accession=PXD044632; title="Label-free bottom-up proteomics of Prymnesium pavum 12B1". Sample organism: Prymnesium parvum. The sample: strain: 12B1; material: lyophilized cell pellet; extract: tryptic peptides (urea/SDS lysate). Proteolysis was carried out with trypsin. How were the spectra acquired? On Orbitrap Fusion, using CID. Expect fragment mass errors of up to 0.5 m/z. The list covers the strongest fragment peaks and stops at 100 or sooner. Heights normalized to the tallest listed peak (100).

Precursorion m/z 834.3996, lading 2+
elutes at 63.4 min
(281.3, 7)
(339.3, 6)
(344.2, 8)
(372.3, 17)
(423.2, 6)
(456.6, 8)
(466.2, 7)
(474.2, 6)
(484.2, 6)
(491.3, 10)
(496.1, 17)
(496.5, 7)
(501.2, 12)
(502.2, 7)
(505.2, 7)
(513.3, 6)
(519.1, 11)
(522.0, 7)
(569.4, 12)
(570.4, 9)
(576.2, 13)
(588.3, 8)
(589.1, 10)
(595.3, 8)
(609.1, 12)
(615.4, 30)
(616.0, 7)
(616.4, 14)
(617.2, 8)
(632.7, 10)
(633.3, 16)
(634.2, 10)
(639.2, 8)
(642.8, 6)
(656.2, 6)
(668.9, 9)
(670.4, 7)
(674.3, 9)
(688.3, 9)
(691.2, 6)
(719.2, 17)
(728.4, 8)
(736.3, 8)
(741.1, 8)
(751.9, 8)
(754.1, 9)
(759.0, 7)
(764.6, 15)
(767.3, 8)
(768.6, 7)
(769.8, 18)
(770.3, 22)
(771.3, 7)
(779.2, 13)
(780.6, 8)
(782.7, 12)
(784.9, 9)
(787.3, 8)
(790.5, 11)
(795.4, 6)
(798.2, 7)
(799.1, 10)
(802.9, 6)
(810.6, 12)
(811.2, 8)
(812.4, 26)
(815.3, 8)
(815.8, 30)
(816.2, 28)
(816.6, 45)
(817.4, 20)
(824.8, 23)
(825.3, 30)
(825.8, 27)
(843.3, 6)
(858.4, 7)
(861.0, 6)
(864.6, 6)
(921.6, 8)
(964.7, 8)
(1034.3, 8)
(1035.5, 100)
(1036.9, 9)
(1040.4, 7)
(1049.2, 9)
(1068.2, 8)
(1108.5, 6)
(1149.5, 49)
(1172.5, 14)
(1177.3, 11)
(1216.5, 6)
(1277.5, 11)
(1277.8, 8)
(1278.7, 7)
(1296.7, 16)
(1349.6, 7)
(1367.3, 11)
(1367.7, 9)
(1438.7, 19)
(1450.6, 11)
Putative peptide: TQAAFNPQNTVYDAK
Confidence: almost certain, 99%
Not ruled out: none
PTMs: none
Theoretical neutral mass: 1666.7951 Da
Precursor mass error: -6.3 ppm
Taxon: Prymnesium parvum
Neutral mass: 1666.785 Da
Fragment matches: 496.1 -> y4, 595.3 -> y5 +V, 1035.5 -> y9, 1149.5 -> y10 +N, 1296.7 -> y11 +F, 1367.7 -> y12 +A, 1438.7 -> y13 +A, 372.3 -> b4, 519.1 -> b5 +F, 633.3 -> b6 +N, 858.4 -> b8 +PQ, 1172.5 -> b11 +NTV, 1450.6 -> b13 +YD, 1349.6 -> y12-18, 501.2 -> b5-18, 615.4 -> b6-18, 344.2 -> a4, 491.3 -> a5, 825.3 -> precursor-18^2